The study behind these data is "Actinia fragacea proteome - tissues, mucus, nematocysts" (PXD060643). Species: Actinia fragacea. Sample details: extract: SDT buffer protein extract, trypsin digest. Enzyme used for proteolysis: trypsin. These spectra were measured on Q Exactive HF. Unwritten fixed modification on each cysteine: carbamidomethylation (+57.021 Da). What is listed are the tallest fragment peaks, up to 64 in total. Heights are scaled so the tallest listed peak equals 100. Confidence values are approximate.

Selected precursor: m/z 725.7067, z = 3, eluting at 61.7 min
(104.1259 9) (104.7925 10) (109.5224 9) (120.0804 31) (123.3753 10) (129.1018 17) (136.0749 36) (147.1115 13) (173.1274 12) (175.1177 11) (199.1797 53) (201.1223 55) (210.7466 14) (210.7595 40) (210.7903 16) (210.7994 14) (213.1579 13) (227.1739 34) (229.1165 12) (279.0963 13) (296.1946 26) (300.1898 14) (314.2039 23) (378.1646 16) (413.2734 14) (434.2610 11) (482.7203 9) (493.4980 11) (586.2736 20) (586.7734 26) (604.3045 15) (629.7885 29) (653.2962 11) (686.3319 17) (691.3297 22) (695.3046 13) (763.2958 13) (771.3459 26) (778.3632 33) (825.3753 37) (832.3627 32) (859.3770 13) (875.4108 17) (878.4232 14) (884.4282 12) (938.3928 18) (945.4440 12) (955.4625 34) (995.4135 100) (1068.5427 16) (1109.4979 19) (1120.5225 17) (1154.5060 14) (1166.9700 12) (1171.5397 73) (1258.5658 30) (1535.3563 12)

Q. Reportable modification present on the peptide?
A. No modification to report.

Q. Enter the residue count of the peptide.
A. 18 residues long.

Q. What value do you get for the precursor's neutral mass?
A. Applying (m/z − 1.00728) × 3 yields 2174.098 Da.

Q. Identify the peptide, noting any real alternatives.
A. ILSLVYDISPELHENYRN [near certain]

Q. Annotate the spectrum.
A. y5 695.30; y6 832.36; y7 945.44; y9 1171.54; y9²⁺ 586.27; y10 1258.57; y10²⁺ 629.79; y11²⁺ 686.33; y13²⁺ 825.38; b2 227.17; b3 314.20; y9-NH3 1154.51; b3-H2O 296.19; a2 199.18; internal-SLV 300.19; internal-VYD 378.16; internal-LSLV 413.27; immonium Y 136.07; y9²⁺ iso1 586.77
Looks chimeric with: TPTQDLDIALLGCSSQDVSR, 3+, precursor 726.02. Ions: y1 175.12; y5 604.30; y6 691.33; b7 771.35; y7 778.36; b8 884.43; y8 938.39; b9 955.46; y9 995.41; b10 1068.54